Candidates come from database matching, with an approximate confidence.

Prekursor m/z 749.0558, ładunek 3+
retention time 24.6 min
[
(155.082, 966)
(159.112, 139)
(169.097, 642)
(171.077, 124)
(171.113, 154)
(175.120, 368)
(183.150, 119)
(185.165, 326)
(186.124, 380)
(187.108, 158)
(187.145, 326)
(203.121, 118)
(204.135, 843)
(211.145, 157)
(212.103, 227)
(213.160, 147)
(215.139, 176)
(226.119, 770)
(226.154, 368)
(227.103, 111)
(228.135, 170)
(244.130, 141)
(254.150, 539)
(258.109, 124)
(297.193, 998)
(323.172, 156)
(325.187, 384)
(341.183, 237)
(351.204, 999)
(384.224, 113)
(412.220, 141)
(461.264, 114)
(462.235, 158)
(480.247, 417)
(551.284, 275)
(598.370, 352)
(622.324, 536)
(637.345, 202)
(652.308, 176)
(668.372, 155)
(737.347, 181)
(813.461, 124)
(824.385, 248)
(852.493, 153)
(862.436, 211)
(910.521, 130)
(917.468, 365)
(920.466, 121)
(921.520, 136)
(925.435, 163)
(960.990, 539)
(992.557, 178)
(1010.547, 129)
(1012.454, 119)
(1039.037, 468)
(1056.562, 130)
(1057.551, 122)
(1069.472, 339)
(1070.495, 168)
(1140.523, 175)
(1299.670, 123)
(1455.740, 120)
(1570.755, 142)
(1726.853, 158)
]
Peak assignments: y2 +GK (204.135) | y3 +F (351.204) | y4 +E (480.247) | y5 +A (551.284) | y6 +A (622.324) | y7 +D (737.347) | y8 +S (824.385) | y9 +T (925.435) | y10 +S (1012.454) | y11 +G (1069.472) | y12 +A (1140.523) | y18^2 (917.468) | y19^2 +S (960.990) | y21^2 +GV (1039.037) | b2 +AP (169.097) | b3 +G (226.119) | b4 +V (325.187) | b5 +S (412.220) | b10 (992.557) | y2-H2O (186.124) | y2-NH3 (187.108) | y4-H2O (462.235) | a4 (297.193) | a5 (384.224) | int PG (155.082) | int GVS (244.130) | int PGV (254.150) | int DAA (258.109) | int PGVS (341.183)
Candidate peptides:
1. APGVSPVRVELAGSTSDAAEFGK | confident
PTMs: none | Elemental formula: C97H157N27O34 | Calculated mass: 2244.1386 Da | Source protein: Putative General secretion pathway protein D (NITMOv2_3369, A0A0K2GFN2) | Species: Nitrospira moscoviensis | Neutral mass: 2244.146 Da | Order not shown by the fragments: A1-P2, P6-E10, G22-K23

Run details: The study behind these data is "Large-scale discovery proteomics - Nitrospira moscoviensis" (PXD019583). The specimen is from Nitrospira moscoviensis. Experimental condition: strain: M-1; genome: NZ_CP011801.1; material: cells; medium: NOB mineral salts medium with nitrite; setting: membrane bioreactor, steady state; extract: membrane protein fraction (DDM solubilised). Cleavage enzyme: trypsin. The spectra were recorded on Q Exactive.